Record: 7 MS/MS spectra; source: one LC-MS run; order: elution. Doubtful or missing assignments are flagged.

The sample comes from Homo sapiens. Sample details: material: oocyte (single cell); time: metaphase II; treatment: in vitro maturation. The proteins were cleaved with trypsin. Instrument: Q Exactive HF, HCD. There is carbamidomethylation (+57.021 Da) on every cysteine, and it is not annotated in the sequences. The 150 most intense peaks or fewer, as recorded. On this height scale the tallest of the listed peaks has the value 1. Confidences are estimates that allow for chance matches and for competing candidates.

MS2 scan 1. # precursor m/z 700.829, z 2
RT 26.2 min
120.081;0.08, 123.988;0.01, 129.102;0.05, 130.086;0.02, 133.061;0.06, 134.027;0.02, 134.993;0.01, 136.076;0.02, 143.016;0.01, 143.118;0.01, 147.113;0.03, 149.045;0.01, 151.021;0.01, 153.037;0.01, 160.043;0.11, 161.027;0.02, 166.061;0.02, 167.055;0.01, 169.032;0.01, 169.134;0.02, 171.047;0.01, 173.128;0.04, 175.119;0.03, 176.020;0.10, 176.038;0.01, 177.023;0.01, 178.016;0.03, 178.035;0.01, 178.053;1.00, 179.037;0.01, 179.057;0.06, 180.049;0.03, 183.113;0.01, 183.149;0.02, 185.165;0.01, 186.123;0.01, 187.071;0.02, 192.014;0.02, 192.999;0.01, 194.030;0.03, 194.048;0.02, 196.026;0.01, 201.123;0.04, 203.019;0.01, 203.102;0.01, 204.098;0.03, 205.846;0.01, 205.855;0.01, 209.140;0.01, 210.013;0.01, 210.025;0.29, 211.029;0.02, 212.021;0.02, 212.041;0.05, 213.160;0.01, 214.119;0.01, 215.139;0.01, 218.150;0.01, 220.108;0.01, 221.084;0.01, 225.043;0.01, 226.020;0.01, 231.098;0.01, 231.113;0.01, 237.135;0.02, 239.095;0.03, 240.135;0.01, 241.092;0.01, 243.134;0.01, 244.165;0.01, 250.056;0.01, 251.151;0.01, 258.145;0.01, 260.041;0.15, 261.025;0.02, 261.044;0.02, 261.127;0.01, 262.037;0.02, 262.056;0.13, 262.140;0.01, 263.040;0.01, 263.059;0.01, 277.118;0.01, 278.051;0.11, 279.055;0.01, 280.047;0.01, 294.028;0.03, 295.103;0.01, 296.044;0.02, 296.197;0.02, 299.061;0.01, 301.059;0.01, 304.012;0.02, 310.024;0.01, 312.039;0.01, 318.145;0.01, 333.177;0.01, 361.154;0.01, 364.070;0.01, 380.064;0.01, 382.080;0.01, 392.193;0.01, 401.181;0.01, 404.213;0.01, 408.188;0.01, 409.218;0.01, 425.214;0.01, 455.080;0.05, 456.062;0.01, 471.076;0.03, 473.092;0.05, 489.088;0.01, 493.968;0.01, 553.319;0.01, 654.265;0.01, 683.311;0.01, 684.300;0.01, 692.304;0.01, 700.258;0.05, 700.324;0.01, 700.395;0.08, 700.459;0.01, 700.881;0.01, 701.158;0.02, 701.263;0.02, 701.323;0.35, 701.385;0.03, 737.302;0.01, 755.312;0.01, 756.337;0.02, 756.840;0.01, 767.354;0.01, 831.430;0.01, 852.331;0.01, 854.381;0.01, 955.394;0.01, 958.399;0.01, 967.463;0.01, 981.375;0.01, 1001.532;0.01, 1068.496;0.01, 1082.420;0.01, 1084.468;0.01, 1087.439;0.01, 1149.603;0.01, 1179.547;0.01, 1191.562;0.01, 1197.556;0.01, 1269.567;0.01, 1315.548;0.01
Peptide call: LSLENCHLTEAN (60%)
Observed mass: 1399.643 Da
Peak annotations:
- 133.06: y(1)
- 173.13: a(2)
- 183.11: b(2)-H2O
- 187.07: y(2)-NH3
- 201.12: b(2)
- 204.10: y(2)
- 296.20: b(3)-H2O
- 692.30: parent-NH3 2+
- 854.38: b(7)
- 958.40: y(8)
- 967.46: b(8)
- 1068.50: b(9)
- 1087.44: y(9)
- 1179.55: b(10)-H2O
- 1197.56: b(10)
- 1269.57: y(11)-H2O

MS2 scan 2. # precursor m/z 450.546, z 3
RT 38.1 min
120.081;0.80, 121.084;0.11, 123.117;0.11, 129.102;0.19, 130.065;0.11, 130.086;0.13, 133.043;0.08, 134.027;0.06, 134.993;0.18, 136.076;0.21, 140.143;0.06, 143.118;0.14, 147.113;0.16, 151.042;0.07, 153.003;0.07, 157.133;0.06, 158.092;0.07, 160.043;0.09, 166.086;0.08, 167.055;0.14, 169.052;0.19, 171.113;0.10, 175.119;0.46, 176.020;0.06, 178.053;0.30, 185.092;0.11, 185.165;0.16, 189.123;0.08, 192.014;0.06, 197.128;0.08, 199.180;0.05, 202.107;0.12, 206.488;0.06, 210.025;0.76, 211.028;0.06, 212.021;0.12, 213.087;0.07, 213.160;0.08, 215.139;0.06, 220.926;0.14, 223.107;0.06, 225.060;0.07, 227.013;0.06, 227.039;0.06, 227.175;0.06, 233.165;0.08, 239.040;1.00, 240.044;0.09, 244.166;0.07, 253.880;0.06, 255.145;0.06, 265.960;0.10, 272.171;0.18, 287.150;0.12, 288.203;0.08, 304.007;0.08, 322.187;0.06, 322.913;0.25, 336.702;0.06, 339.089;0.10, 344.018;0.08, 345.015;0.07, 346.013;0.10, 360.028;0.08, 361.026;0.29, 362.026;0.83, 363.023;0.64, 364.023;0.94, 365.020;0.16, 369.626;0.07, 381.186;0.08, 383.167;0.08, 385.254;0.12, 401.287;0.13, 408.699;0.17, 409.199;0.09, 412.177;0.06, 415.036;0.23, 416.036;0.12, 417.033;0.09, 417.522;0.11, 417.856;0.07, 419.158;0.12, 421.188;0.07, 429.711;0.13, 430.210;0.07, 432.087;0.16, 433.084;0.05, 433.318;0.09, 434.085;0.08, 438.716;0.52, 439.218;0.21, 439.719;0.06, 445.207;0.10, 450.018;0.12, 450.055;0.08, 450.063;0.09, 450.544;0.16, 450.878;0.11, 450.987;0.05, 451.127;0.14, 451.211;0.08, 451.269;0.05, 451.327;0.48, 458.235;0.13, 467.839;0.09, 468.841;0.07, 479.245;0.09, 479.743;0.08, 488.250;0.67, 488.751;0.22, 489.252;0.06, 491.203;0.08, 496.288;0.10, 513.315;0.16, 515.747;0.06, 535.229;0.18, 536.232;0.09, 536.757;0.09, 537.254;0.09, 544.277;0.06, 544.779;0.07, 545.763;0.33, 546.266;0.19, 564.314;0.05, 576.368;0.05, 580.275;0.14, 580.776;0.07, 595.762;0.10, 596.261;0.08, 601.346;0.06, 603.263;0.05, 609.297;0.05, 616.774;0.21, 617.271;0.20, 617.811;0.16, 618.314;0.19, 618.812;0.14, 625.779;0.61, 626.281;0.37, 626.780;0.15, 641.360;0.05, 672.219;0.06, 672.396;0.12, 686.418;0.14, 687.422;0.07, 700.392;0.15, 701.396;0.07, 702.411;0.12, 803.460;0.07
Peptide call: VCDVPLDQLPR + a calcium ion in place of two protons (+37.947 Da) (site open) (90%)
Organism: Homo sapiens | Observed mass: 1348.616 Da
Peak annotations:
- 133.04: immonium C(cam)
- 158.09: y(1)-NH3
- 175.12: y(1)
- 255.15: y(2)-NH3
- 272.17: y(2)
- 381.19: y(6)-H2O 2+
- 385.25: y(3)
- 417.52: y(10) 3+
- 417.86: y(10) 3+ 13C
- 429.71: y(7)-H2O 2+
- 430.21: y(7)-H2O 2+ 13C
- 438.72: y(7) 2+
- 439.22: y(7) 2+ 13C
- 439.72: y(7) 2+ 13C2
- 450.54: parent 3+
- 450.88: parent 3+ 13C
- 451.21: parent 3+ 13C2
- 479.25: y(8)-H2O 2+
- 479.74: y(8)-H2O 2+ 13C
- 488.25: y(8) 2+
- 488.75: y(8) 2+ 13C
- 489.25: y(8) 2+ 13C2
- 496.29: y(4)-NH3
- 513.32: y(4)
- 536.76: y(9)-H2O 2+
- 537.25: y(9)-NH3 2+
- 545.76: y(9) 2+
- 546.27: y(9) 2+ 13C
- 616.77: y(10)-H2O 2+
- 617.27: y(10)-H2O 2+ 13C
- 625.78: y(10) 2+
- 626.28: y(10) 2+ 13C
- 626.78: y(10) 2+ 13C2

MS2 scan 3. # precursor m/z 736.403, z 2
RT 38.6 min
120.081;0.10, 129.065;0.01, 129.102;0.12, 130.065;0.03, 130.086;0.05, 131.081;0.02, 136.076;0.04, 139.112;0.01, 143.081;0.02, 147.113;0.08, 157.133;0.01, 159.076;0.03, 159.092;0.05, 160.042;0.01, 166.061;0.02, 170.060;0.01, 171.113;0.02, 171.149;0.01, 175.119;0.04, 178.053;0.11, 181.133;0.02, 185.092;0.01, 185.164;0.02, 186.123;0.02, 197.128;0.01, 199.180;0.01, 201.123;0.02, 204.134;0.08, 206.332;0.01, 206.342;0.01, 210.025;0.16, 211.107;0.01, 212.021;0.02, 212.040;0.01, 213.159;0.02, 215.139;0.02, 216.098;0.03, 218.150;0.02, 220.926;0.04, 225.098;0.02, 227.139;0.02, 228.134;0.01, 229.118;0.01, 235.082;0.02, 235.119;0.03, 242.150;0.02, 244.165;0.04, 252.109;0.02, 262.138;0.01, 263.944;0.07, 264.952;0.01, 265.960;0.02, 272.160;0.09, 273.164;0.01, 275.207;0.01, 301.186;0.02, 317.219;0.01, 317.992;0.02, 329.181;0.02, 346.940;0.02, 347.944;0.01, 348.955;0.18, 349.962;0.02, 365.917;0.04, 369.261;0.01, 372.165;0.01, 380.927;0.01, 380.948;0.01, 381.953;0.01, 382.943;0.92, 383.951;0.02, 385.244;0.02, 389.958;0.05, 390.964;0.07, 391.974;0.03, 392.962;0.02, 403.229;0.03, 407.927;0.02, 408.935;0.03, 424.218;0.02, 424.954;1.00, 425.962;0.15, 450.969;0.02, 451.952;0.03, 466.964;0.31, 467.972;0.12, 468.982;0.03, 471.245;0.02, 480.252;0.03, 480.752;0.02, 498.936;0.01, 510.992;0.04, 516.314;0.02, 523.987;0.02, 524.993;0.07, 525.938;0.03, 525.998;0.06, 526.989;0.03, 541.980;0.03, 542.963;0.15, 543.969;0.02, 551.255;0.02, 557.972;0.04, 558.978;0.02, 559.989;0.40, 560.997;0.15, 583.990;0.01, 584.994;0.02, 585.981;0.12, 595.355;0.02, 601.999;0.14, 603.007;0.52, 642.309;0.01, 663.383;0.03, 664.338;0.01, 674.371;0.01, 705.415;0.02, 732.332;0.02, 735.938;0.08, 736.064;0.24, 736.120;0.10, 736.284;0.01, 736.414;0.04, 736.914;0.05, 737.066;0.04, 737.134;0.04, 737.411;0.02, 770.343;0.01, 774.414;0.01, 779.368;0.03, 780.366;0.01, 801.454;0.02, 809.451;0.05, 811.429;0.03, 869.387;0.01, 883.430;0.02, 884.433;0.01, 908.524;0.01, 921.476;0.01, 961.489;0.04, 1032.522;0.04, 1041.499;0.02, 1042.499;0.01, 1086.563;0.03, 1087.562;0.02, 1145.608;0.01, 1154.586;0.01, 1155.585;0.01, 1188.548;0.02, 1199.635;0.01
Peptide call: SALLFQHEDLIGK isolated at M+1 (70%)
Observed mass: 1470.791 Da (M+1 peak)
Peak annotations:
- 120.08: immonium F
- 129.10: y(1)-H2O
- 130.09: y(1)-NH3
- 131.08: a(2)
- 147.11: y(1)
- 159.08: b(2)
- 186.12: y(2)-H2O
- 204.13: y(2)
- 244.17: a(3)
- 272.16: b(3)
- 273.16: b(3) 13C
- 317.22: y(3)
- 385.24: b(4)
- 674.37: y(6)
- 811.43: y(7)
- 921.48: y(8)-H2O
- 1041.50: b(9)
- 1042.50: b(9) 13C
- 1086.56: y(9)
- 1087.56: y(9) 13C
- 1154.59: b(10)
- 1155.59: b(10) 13C
- 1199.64: y(10)

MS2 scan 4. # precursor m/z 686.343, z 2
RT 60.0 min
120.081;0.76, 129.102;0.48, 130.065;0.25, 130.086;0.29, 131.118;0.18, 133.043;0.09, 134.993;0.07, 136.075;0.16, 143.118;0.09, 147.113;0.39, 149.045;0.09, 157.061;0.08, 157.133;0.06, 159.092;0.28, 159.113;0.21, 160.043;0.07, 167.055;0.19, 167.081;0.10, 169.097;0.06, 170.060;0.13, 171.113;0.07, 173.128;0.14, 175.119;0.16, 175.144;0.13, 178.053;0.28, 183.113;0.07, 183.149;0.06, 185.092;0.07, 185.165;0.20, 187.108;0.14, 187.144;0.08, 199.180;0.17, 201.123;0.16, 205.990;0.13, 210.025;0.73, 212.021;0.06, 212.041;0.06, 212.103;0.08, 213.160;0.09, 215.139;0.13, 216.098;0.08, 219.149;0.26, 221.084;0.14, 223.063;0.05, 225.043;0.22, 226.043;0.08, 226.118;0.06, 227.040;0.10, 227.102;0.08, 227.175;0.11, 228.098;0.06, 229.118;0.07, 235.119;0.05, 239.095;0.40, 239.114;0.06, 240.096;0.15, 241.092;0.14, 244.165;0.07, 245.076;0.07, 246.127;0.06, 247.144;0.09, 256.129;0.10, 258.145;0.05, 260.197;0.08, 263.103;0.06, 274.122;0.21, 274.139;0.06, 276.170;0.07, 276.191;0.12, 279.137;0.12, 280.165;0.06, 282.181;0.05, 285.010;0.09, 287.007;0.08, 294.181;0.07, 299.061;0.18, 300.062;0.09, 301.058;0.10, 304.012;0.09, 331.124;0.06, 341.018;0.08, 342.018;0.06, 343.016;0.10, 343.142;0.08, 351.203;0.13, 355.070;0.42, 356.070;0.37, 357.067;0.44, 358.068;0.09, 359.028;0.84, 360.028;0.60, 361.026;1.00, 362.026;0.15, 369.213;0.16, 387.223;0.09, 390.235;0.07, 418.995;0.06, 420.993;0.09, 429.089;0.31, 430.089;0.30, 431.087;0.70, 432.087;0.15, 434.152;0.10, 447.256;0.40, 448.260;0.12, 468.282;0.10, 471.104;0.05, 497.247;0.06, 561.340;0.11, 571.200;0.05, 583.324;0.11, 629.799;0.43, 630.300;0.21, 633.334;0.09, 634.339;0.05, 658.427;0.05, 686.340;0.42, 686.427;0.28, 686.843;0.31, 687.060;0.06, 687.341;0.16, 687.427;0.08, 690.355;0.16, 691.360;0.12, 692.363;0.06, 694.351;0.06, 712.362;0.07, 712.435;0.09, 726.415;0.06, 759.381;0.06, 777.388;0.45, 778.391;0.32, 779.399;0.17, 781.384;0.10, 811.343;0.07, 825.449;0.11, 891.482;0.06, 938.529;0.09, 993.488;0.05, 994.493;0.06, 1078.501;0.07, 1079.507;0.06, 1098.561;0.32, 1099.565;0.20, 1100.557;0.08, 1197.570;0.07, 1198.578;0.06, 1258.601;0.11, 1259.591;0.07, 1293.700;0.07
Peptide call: ICCLLEPLGFK + a sodium ion in place of a proton (+21.982 Da) (site open) (90%)
Organism: Homo sapiens | Observed mass: 1370.671 Da
Peak annotations:
- 120.08: immonium F
- 129.10: y(1)-H2O
- 130.09: y(1)-NH3
- 133.04: immonium C(cam)
- 147.11: y(1)
- 246.13: a(2)
- 274.12: b(2)
- 276.17: y(2)-H2O
- 294.18: y(2)
- 351.20: y(3)
- 434.15: b(3)
- 447.26: y(4)-NH3
- 448.26: y(4)-NH3 13C
- 561.34: y(5)
- 629.80: y(10) 2+
- 630.30: y(10) 2+ 13C
- 686.34: parent 2+
- 686.84: parent 2+ 13C
- 687.34: parent 2+ 13C2
- 694.35: y(6)-H2O
- 712.36: y(6)
- 811.34: b(6)
- 825.45: y(7)
- 938.53: y(8)
- 1078.50: b(9)
- 1079.51: b(9) 13C
- 1098.56: y(9)
- 1099.57: y(9) 13C
- 1258.60: y(10)

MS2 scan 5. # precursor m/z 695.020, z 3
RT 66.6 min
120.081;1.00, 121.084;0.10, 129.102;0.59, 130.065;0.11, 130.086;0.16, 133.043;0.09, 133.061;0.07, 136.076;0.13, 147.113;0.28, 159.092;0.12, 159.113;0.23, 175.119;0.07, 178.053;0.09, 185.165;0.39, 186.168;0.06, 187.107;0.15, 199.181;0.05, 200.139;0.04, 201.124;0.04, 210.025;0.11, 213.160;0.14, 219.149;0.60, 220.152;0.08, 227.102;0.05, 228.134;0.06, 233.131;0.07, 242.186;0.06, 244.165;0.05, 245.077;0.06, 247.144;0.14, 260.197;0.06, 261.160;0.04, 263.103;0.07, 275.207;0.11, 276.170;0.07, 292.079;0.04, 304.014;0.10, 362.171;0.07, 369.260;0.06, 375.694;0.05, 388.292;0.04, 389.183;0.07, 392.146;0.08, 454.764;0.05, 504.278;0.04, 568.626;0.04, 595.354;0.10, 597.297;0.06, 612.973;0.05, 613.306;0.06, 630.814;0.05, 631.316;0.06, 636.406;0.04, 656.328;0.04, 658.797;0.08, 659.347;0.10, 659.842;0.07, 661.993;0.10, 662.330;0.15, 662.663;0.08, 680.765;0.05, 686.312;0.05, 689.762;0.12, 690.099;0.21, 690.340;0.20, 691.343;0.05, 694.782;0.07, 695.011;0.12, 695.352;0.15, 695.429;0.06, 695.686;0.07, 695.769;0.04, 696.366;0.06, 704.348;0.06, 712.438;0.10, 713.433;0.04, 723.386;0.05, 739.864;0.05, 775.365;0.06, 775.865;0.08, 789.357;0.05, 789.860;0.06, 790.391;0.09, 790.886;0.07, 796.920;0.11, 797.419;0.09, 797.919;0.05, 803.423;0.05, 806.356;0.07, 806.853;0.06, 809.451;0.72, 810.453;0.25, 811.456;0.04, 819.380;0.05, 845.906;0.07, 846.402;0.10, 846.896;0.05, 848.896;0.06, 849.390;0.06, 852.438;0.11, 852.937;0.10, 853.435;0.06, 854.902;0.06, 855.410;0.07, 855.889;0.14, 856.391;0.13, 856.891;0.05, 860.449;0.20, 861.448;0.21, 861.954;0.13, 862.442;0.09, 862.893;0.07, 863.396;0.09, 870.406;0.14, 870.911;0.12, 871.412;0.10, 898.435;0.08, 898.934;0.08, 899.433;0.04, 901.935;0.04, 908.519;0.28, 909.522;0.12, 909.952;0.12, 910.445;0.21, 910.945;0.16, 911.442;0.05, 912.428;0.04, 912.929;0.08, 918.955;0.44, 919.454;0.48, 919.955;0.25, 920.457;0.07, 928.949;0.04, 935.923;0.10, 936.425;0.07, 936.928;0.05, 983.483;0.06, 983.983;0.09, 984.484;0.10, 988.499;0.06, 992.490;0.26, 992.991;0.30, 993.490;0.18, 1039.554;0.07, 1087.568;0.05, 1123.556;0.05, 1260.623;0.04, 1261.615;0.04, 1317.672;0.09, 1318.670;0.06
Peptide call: VFDEFKPLVEEPQNLIK with a calcium ion in place of two protons (+37.947 Da); the site is not settled (90%)
Organism: Homo sapiens | Observed mass: 2082.038 Da
Peak annotations:
- 120.08: immonium F
- 121.08: immonium F 13C
- 129.10: y(1)-H2O
- 130.09: y(1)-NH3
- 147.11: y(1)
- 219.15: a(2)
- 220.15: a(2) 13C
- 242.19: y(2)-H2O
- 244.17: y(4) 2+
- 247.14: b(2)
- 260.20: y(2)
- 362.17: b(3)
- 392.15: FDE internal
- 612.97: y(15) 3+
- 613.31: y(15) 3+ 13C
- 661.99: y(16) 3+
- 662.33: y(16) 3+ 13C
- 662.66: y(16) 3+ 13C2
- 686.31: b(11) 2+
- 712.44: y(6)
- 723.39: y(12) 2+
- 789.86: b(13)-H2O 2+
- 796.92: y(13) 2+
- 797.42: y(13) 2+ 13C
- 797.92: y(13) 2+ 13C2
- 846.40: b(7)-NH3
- 852.44: y(14)-H2O 2+
- 852.94: y(14)-H2O 2+ 13C
- 853.44: y(14)-H2O 2+ 13C2
- 855.89: b(14) 2+
- 856.39: b(14) 2+ 13C
- 856.89: b(14) 2+ 13C2
- 861.45: y(14) 2+
- 861.95: y(14) 2+ 13C
- 909.95: y(15)-H2O 2+
- 910.45: y(15)-NH3 2+
- 910.95: y(15)-NH3 2+ 13C
- 911.44: y(15)-NH3 2+ 13C2
- 912.43: b(15) 2+
- 912.93: b(15) 2+ 13C
- 918.96: y(15) 2+
- 919.45: y(15) 2+ 13C
- 919.96: y(15) 2+ 13C2
- 920.46: y(15) 2+ 13C3
- 983.48: y(16)-H2O 2+
- 983.98: y(16)-NH3 2+
- 984.48: y(16)-NH3 2+ 13C
- 992.49: y(16) 2+
- 992.99: y(16) 2+ 13C
- 993.49: y(16) 2+ 13C2
- 1317.67: y(11)
- 1318.67: y(11) 13C

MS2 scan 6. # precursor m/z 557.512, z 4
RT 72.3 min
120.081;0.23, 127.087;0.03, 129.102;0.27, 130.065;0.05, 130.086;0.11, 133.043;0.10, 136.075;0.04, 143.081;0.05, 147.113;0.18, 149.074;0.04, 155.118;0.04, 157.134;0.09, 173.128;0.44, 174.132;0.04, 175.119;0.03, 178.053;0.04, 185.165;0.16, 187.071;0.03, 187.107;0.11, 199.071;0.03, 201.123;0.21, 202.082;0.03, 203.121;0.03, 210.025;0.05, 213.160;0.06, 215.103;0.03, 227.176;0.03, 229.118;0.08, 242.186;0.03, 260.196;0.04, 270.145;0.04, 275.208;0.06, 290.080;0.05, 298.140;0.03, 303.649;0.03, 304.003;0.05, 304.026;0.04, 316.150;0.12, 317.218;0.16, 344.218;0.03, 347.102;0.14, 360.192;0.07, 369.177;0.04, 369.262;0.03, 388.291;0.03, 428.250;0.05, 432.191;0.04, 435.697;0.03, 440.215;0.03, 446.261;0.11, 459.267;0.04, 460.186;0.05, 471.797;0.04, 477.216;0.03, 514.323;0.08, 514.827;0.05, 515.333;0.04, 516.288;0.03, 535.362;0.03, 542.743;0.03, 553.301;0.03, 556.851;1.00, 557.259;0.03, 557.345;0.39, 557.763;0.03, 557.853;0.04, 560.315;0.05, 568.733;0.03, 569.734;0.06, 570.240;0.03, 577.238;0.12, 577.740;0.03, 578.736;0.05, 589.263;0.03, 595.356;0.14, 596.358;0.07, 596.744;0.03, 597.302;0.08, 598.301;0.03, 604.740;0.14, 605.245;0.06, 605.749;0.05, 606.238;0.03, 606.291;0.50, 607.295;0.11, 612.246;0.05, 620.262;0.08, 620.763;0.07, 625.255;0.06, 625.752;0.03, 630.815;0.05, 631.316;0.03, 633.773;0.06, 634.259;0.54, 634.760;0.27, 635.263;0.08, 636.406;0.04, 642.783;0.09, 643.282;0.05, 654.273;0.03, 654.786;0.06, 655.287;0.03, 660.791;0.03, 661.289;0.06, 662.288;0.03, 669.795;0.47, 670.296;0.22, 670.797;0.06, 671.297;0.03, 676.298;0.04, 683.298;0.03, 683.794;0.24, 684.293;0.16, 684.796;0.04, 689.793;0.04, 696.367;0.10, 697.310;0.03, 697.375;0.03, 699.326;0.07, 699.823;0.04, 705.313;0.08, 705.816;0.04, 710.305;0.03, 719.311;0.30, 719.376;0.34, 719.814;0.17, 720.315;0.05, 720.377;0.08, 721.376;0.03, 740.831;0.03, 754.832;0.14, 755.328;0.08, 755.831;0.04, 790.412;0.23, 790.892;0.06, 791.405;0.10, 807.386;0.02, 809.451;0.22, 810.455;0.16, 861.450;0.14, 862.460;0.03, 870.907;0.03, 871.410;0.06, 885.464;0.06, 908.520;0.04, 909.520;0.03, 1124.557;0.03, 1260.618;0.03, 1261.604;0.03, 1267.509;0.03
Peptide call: SLDLTDNALGDGGVAALCEGLK with a calcium ion in place of two protons (+37.947 Da) (unlocalised) (90%)
Organism: Homo sapiens | Observed mass: 2226.019 Da
Peak annotations:
- 129.10: y(1)-H2O
- 130.09: y(1)-NH3
- 133.04: immonium C(cam)
- 147.11: y(1)
- 173.13: a(2)
- 174.13: a(2) 13C
- 201.12: b(2)
- 242.19: y(2)-H2O
- 260.20: y(2)
- 298.14: b(3)-H2O
- 303.65: y(5) 2+
- 316.15: b(3)
- 317.22: y(3)
- 347.10: CEG internal
- 360.19: y(6) 2+
- 428.25: y(4)-H2O
- 446.26: y(4)
- 460.19: LCEG internal
- 589.26: y(5)-NH3
- 606.29: y(5)
- 607.30: y(5) 13C
- 633.77: y(13)-H2O 2+
- 642.78: y(13) 2+
- 643.28: y(13) 2+ 13C
- 699.33: y(14) 2+
- 699.82: y(14) 2+ 13C
- 719.38: y(6)
- 720.38: y(6) 13C
- 721.38: y(6) 13C2
- 790.41: y(7)
- 861.45: y(8)
- 862.46: y(8) 13C
- 1267.51: b(13)

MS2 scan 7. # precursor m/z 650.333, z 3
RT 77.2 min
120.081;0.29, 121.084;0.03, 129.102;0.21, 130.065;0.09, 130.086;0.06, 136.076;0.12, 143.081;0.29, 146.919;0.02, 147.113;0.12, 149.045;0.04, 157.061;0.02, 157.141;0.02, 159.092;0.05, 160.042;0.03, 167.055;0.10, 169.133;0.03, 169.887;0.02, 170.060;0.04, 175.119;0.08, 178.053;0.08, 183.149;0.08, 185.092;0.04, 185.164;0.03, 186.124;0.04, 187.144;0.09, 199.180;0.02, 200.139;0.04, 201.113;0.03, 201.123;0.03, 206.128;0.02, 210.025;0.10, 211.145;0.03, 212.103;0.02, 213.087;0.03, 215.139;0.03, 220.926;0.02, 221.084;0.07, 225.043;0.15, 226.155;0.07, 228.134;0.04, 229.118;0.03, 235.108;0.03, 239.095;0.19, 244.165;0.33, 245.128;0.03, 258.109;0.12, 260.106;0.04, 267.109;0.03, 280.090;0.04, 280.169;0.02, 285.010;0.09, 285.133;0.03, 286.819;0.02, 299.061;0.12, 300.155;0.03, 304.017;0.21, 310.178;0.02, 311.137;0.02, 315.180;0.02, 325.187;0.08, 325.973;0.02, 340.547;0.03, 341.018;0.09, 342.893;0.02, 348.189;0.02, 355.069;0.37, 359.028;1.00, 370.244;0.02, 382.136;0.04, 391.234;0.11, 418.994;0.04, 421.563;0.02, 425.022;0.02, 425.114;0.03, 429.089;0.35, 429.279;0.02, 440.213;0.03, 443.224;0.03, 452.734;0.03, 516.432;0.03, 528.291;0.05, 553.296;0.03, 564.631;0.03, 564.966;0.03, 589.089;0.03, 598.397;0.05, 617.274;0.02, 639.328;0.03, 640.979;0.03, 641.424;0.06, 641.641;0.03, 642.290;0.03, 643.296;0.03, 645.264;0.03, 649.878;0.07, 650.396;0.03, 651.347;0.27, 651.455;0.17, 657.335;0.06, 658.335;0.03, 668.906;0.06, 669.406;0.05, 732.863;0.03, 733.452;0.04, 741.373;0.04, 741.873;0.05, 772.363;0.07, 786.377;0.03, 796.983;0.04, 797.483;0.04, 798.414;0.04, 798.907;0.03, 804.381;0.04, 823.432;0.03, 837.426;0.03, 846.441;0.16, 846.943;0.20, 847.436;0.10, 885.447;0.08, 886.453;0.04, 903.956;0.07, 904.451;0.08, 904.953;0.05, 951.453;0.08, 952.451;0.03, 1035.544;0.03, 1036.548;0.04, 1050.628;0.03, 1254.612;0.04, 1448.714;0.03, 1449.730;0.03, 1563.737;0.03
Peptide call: no peptide assigned
Observed mass: 1947.977 Da